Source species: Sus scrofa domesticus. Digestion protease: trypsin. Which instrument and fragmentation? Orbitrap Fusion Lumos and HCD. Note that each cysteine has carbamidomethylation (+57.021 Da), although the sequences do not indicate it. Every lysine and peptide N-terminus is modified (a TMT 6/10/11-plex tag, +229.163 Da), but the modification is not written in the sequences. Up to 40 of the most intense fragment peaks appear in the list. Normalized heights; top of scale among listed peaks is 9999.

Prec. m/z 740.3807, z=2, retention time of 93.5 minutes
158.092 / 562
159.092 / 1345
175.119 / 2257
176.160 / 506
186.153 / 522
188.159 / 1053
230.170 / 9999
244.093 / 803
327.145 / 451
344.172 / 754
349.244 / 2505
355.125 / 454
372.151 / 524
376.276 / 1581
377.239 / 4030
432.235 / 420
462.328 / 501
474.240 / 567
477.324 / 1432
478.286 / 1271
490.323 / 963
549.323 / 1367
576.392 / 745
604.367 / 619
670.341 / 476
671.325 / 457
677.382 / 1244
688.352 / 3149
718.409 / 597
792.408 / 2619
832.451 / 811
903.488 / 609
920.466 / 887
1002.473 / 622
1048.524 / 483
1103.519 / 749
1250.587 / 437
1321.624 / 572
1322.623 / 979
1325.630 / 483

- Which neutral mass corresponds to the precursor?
  The m/z less the proton mass (1.00728), all multiplied by 2, is 1478.747 Da.

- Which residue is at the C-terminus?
  Residue: arginine (R).

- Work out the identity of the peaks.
    175.119 y1
  432.235 y3
  688.352 y5
  1002.473 y8
  1103.519 y9
  377.239 b1
  478.286 b2
  549.323 b3
  677.382 b4
  792.408 b5
  920.466 b6
  1048.524 b7
  158.092 y1-17
  344.172 y2-17
  671.325 y5-17
  349.244 a1
  244.093 QD internal
  372.151 QDQ internal
  159.092 imm W
  230.170 tag ion

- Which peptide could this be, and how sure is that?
  FTAQDQQAWR
Estimated probability: 99%
Probably co-isolated: FINNNAVTK [z=2] - y1 376.276, y2 477.324, b2 490.323, y3 576.392, b3 604.367, b4 718.409, b5 832.451, b6 903.488